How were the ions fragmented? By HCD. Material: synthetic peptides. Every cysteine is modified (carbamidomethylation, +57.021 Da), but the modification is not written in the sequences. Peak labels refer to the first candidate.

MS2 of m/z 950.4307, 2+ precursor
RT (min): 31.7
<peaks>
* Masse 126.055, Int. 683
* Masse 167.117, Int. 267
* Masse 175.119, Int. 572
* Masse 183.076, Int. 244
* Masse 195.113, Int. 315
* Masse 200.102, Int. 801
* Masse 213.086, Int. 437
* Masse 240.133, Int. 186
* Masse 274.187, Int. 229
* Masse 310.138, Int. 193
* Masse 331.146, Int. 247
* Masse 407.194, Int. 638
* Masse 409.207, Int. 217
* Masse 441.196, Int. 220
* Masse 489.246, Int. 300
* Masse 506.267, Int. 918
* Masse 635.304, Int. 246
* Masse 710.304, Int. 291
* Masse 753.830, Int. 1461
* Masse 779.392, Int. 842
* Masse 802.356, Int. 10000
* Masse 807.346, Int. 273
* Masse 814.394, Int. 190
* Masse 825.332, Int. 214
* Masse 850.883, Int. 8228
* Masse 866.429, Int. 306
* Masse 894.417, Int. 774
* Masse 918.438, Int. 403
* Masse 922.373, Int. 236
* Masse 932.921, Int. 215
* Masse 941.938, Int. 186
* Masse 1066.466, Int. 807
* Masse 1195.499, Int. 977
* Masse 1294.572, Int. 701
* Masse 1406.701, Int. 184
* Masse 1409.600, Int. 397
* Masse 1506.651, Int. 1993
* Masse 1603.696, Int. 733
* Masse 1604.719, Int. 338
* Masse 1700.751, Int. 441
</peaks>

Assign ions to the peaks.
internal PP-CO	167.117
y1	175.119
b2-NH3	183.076
internal PP	195.113
b2	200.102
internal PD	213.086
internal PPD	310.138
internal PPPD	407.194
internal PPDV	409.207
internal PDVE	441.196
y4-NH3	489.246
y4	506.267
internal PPPDVE	635.304
y13++	753.830
y6	779.392
y14++	802.356
y15++	850.883
y7	894.417
y9	1066.466
y10	1195.499
y11	1294.572
y12	1409.600
y13	1506.651
y14	1603.696
y15	1700.751

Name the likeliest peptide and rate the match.
AQPPPDVEGDDCLPAYR (prob. 99%)

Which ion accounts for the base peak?
For m/z 802.356, the assignment is y14++: the last 14 residues (PPDVEGDDCLPAYR), charge 2+.